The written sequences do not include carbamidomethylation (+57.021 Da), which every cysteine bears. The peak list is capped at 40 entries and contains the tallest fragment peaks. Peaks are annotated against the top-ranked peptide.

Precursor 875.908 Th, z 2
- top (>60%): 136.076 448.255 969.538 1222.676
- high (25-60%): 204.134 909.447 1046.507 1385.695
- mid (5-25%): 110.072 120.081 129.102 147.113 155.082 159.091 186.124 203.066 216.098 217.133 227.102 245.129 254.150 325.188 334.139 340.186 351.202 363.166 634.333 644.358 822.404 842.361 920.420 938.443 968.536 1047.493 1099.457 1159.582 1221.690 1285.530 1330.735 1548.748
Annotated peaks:
y1: 147.113
y2: 204.134
y3: 351.202
y4: 448.255
y5: 634.333
y7: 822.404
y8: 909.447
y9: 1046.507
y10: 1159.582
y12: 1385.695
y13: 1548.748
b2: 203.066
b7: 842.361
y1-18: 129.102
y2-18: 186.124
b10-18: 1099.457
int. PF-28: 217.133
int. PE: 227.102
int. PF: 245.129
int. PEL: 340.186
imm H: 110.072
imm F: 120.081
imm Y: 136.076
imm W: 159.091
Leading candidate: SDYPELHSTSWPFGK - 99%
Elemental formula: C81H111N19O25
Bond coverage: 11 of 14
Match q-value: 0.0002
From protein: Uncharacterized protein LOC409805 isoform X1 (LOC409805, A0A7M7GQ12)
Location: 53-67
Protein's organism: Apis mellifera

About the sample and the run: Sample source (organism): Apis mellifera. Digest: trypsin. Analysis was carried out on Q Exactive.